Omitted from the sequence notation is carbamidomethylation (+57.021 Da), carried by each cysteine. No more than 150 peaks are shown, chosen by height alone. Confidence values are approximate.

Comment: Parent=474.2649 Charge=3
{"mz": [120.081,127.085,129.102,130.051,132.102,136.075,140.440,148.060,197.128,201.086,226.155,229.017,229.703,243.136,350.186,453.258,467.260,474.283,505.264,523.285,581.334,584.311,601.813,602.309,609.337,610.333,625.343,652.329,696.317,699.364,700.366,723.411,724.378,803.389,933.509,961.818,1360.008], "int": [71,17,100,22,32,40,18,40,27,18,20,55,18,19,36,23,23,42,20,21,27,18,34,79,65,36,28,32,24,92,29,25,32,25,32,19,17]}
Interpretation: KFAVYLPPKAETG
Reliability: good
Other contenders: n/a
Modified residues: none
Formula: C68H105N15O18
Calculated mass: 1419.7762 Da
Precursor error: -2.3 ppm
Explained intensity: 36%
Bonds covered: 4 of 12
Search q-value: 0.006
Protein: S-formylglutathione hydrolase (ESD, P10768)
Protein positions: 31-43
Ion assignments: 120.081 imm F; 136.075 imm Y; 350.186 y7²⁺; 505.264 y5; 523.285 internal PPKAE; 602.309 y6; 609.337 b5; 699.364 y7; 700.366 y7 isotope

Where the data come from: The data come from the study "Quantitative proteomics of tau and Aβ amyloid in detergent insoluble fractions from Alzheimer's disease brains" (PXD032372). Taxonomy: Homo sapiens. Conditions of this sample: material: frontal cortex; clinical group: Alzheimer's disease. Digestion protease: Lys-N. Acquired on Orbitrap Eclipse with HCD.